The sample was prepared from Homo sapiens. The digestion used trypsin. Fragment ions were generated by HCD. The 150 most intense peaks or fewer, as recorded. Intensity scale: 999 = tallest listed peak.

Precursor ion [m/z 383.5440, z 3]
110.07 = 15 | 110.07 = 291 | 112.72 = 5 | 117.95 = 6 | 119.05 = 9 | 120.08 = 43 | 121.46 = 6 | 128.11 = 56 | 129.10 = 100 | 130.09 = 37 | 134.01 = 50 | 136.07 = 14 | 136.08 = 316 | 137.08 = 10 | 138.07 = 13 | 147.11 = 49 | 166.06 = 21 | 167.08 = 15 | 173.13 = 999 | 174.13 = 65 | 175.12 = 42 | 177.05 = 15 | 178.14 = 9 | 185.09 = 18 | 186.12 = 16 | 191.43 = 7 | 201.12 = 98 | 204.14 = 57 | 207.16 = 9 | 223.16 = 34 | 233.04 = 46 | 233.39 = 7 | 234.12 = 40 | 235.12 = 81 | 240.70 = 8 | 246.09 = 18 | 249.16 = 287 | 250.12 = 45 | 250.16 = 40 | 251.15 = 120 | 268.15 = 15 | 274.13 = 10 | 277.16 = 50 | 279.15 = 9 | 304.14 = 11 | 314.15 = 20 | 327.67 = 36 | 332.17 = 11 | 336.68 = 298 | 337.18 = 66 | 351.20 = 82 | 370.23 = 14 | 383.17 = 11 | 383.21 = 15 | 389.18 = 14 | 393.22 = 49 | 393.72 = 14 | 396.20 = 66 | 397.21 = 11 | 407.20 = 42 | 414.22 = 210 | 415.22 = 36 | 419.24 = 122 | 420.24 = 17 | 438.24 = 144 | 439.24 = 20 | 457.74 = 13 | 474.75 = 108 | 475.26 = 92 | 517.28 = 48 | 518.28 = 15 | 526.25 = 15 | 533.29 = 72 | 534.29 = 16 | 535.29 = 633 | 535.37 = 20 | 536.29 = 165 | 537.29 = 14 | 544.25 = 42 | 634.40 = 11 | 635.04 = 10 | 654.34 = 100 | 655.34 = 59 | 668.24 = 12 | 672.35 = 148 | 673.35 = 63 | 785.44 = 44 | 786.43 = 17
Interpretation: SLYLHPSFGK
Est. probability: 99%
Could also be: nothing close
Theoretical neutral mass: 1147.6026 Da; Share of listed intensity explained: 84%; Precursor neutral mass: 1147.610 Da
What each peak is:
  110.07 imm(H)
  120.08 imm(F)
  129.10 y1-H2O
  130.09 y1-NH3
  136.08 imm(Y)
  137.08 imm(Y) 13C
  147.11 y1
  167.08 internal PS-H2O
  173.13 a2
  174.13 a2 13C
  185.09 internal PS
  186.12 y2-H2O
  201.12 b2
  204.14 y2
  223.16 internal LH-CO
  235.12 internal HP
  249.16 internal LY-CO
  250.16 internal LY-CO 13C
  251.15 internal LH
  268.15 y5^2
  277.16 internal LY
  327.67 y6-H2O^2
  336.68 y6^2
  337.18 y6^2 13C
  351.20 y3
  389.18 internal PSFG
  393.22 y7^2
  393.72 y7^2 13C
  414.22 internal YLH
  415.22 internal YLH 13C
  438.24 y4
  439.24 y4 13C
  474.75 y8^2
  475.26 y8^2 13C
  517.28 y5-H2O
  518.28 y5-H2O 13C
  535.29 y5
  536.29 y5 13C
  537.29 y5 13C2
  654.34 y6-H2O
  655.34 y6-H2O 13C
  672.35 y6
  673.35 y6 13C
  785.44 y7
  786.43 y7 13C